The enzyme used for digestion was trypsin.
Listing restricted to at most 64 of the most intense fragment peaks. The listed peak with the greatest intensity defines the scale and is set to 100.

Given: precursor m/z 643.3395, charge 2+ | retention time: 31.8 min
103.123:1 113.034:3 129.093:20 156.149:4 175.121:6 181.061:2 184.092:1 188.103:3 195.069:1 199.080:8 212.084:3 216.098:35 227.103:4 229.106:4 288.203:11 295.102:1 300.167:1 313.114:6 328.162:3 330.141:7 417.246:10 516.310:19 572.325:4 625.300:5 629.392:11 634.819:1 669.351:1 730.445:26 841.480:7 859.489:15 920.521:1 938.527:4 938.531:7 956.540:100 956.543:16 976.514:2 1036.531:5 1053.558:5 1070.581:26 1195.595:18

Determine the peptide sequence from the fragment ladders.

Charge 2+ and m/z 643.3395 put the neutral mass of the precursor at 1284.664 Da.

The y-ion series, read from the C-terminus, with a start of 19.018 (water plus a proton):
y1 175.121: +156.103 = R
y2 288.203: +113.082 = L/I
y3 417.246: +129.043 = E
y4 516.310: +99.064 = V
y5 629.392: +113.082 = L/I
y6 730.445: +101.053 = T
y7 859.489: +129.044 = E
y8 956.540: +97.051 = P
y9 1070.581: +114.041 = N
Gap from the last y ion to MH+: 215.09 = tentatively N + T, or Q + S, order unknown

b fragments, read from the N-terminus, starting with one proton (1.007):
b2 216.098: +215.091 = tentatively N + T, or Q + S, order unknown
b3 330.141: +114.043 = N

Putting the steps together: [gap 215.091]NPETLVELR. This is not a full sequence. L stands for leucine or isoleucine, which have the same mass.

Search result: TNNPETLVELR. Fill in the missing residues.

- TN: calculated 215.091, observed 215.091
Its calculated mass is 1284.667 Da, and the precursor gives 1284.664.

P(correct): 0.99
Annotated peaks: 956.540 -> y8; 216.098 -> b2; 730.445 -> y6; 1070.581 -> y9; 516.310 -> y4; 859.489 -> y7; 288.203 -> y2; 629.392 -> y5; 417.246 -> y3; 841.480 -> y7-H2O; 938.531 -> y8-H2O; 330.141 -> b3; 175.121 -> y1; 313.114 -> b3-NH3; 1053.558 -> y9-NH3; 227.103 -> int. PE; 188.103 -> a2